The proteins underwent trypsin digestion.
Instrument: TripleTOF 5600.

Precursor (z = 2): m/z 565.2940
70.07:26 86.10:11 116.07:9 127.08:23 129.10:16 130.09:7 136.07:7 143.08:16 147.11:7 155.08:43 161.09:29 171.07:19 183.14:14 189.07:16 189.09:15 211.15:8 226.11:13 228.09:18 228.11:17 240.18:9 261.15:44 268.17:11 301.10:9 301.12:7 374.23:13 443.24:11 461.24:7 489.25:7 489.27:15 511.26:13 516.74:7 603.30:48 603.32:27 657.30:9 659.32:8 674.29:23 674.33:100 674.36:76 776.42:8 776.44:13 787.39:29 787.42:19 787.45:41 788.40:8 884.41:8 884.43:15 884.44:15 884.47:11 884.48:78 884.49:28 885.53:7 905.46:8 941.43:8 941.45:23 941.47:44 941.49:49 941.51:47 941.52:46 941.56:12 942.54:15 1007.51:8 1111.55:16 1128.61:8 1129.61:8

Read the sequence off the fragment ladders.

From precursor m/z 565.2940 and charge 2+, the neutral mass comes to 1128.573 Da.

y ladder from the C-terminus, baseline water + proton = 19.018:
y1 147.11: +128.09 = K
y2 261.15: +114.04 = N
y3 374.23: +113.08 = L/I
y4 489.27: +115.04 = D
y5 603.30: +114.03 = N
y7 787.42: +184.12 = a mass that would fit A + L/I
y8 884.48: +97.06 = P
y9 941.51: +57.03 = G
MH+ - last y ion: 188.07 = a mass that would fit G + M, or S + T

From these steps alone: <gap 188.07>GP<gap 184.12>NDLNK. L = Leu or Ile.

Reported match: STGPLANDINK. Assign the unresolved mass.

ST weighs 188.080, for the gap of 188.07.
LA weighs 184.121, for the gap of 184.12.
The whole peptide comes to 1128.578 Da, against 1128.573 measured.

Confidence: 99%
Peak identities:
imm(P)	70.07
imm(L/I)	86.10
y1-NH3	130.09
y1	147.11
a2	161.09
b2-H2O	171.07
b2	189.09
b3-H2O	228.11
y2	261.15
internal GPL	268.17
internal AND	301.12
y3	374.23
y4	489.27
internal PLAND	511.26
y5	603.30
y6-NH3	657.30
y6	674.36
y7	787.42
y8	884.48
y9	941.51